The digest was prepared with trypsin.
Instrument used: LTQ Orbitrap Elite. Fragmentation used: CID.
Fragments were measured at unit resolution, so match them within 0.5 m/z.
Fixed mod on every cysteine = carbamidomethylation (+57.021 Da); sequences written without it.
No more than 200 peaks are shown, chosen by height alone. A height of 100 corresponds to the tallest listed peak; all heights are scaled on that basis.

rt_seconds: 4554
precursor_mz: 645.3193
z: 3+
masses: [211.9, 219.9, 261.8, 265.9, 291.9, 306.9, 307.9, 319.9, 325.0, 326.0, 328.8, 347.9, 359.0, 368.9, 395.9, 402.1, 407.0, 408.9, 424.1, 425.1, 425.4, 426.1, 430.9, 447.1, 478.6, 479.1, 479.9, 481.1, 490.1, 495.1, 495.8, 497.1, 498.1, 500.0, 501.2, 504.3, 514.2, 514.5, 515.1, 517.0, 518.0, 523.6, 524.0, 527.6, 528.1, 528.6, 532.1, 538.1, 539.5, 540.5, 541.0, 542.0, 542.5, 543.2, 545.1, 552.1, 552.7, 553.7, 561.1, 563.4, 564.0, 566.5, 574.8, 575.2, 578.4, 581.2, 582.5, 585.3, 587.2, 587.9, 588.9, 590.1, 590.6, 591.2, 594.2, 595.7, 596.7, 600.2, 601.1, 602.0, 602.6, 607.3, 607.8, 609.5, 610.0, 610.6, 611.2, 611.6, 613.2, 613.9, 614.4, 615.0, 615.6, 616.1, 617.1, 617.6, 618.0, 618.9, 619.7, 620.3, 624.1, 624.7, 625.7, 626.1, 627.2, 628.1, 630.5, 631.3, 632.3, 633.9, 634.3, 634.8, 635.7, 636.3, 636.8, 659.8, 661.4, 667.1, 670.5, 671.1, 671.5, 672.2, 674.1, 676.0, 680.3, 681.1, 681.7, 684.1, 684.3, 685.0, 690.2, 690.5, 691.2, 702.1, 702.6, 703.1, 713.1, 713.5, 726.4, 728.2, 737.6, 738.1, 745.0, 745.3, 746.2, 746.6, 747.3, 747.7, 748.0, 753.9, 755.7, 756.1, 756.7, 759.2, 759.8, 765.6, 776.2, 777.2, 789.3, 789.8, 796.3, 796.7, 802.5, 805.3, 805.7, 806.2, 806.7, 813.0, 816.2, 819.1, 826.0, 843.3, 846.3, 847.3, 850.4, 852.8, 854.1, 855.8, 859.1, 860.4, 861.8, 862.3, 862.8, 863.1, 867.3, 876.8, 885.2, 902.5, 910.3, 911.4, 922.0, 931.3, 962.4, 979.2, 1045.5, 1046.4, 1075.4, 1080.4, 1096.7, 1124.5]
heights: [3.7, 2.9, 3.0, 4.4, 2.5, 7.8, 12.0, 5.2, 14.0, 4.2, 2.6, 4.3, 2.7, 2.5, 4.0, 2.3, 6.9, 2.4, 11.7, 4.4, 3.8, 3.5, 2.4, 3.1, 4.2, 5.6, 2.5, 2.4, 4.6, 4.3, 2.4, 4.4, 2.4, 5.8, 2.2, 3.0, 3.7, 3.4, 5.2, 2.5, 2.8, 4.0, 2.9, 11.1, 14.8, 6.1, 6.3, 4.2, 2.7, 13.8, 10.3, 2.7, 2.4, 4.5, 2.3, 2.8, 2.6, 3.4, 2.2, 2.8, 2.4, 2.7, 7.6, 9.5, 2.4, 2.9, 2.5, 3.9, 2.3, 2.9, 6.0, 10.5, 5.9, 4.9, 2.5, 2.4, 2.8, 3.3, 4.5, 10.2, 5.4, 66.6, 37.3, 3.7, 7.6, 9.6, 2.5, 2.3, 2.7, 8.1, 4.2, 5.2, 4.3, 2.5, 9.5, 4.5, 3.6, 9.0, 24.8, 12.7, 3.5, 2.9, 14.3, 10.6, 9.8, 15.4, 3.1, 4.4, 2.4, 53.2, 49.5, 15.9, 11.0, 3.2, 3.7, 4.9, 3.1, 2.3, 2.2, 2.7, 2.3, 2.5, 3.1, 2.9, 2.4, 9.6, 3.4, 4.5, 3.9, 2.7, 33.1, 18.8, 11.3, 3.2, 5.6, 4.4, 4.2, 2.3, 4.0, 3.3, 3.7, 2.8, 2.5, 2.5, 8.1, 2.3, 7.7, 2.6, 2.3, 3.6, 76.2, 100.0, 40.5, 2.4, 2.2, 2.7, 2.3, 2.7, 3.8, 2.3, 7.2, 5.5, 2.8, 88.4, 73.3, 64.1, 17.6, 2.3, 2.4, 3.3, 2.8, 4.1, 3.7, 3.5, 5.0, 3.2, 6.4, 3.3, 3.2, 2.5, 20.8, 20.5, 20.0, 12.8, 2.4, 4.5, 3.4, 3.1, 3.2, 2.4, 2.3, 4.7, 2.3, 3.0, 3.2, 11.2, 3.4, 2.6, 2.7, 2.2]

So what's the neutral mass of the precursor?
Evaluating 3 × (m/z − 1.00728) gives 1932.936 Da.

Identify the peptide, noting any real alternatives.
NPIVMEAVTEHFAGSGFK (confidence 0.99)

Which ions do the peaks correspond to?
756.1 y14^2+, 805.3 y15^2+, 607.3 y17^3+, 690.2 y13^2+, 861.8 y16^2+, 625.7 y12^2+, 325.0 b3, 424.1 b4, 541.0 y10^2+, 575.2 y16^3+, 425.1 b4 M+1

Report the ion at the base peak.
The annotation at m/z 756.1 is y14^2+, which stands for the last 14 residues (MEAVTEHFAGSGFK), charge 2+.